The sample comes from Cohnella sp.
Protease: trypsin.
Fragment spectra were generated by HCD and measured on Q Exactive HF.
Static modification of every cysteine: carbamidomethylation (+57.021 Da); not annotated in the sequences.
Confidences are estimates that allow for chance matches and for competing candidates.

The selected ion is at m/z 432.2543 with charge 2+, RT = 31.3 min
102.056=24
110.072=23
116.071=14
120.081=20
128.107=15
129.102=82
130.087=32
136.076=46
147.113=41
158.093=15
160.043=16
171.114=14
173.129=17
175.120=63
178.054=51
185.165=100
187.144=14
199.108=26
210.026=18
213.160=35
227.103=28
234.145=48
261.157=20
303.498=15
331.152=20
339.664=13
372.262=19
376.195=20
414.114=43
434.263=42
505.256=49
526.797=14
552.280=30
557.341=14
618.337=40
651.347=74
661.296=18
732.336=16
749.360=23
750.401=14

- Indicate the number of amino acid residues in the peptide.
  It contains 7 residues.

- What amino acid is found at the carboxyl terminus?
  Lysine (K).

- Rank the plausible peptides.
  LVVYQNK (confidence 95%)

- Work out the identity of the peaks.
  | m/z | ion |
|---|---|
| 147.11 | y1 |
| 261.16 | y2 |
| 552.28 | y4 |
| 651.35 | y5 |
| 213.16 | b2 |
| 129.10 | y1-H2O |
| 130.09 | y1-NH3 |
| 185.17 | a2 |
| 136.08 | immonium Y |

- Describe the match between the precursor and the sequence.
  We calculate m/z 432.2529, so the error is +3.2 ppm.

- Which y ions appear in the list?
  y1, y2, y4 and y5.

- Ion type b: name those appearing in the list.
  b2.